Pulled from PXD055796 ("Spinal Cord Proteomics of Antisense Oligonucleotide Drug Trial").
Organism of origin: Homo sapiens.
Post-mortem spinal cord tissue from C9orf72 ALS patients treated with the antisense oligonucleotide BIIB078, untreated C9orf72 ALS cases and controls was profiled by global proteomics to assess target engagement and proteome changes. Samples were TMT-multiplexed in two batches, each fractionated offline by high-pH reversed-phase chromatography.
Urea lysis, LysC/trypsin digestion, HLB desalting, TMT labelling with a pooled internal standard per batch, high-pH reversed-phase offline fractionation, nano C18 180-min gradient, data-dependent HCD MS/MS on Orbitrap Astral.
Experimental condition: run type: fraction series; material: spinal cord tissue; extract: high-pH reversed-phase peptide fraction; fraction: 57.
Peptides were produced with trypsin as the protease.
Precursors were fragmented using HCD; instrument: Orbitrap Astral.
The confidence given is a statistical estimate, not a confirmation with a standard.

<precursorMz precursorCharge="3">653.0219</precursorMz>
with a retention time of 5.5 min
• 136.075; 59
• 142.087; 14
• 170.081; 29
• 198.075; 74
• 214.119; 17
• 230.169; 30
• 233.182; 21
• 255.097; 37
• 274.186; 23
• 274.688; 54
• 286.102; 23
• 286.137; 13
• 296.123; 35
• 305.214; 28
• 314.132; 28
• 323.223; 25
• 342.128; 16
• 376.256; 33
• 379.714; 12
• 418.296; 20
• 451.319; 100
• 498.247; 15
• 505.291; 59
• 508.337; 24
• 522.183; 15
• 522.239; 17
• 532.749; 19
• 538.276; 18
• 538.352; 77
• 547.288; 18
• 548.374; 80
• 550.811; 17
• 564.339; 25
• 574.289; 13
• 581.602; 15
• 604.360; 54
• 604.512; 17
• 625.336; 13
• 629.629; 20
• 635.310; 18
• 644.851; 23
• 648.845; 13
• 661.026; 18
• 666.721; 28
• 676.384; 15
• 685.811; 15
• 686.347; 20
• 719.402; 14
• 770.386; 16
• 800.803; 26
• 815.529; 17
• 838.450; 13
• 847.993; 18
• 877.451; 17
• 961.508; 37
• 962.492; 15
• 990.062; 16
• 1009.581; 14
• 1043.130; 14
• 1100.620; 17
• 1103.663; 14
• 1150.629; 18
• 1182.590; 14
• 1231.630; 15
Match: [TMTpro]-EELSPTFWDPK[TMTpro]
How sure: very likely
Modified residues: a TMTpro tag on the N-terminus and a TMTpro tag on K11; Theoretical neutral mass: 1956.0490 Da; Mass error: -2.6 ppm; Intensity explained: 19%; Bonds covered: 4 of 10; Source protein: Piwi-like protein 2 (PIWIL2, Q8TC59); Location: 114-124; Taxon: Homo sapiens; Order taken from the database: E1-L3, S4-T6, F7-D9
Assigned peaks: 274.688 = y2++, 305.214 = intact tag, 451.319 = y1, 548.374 = y2, 676.384 = b3, 961.508 = b6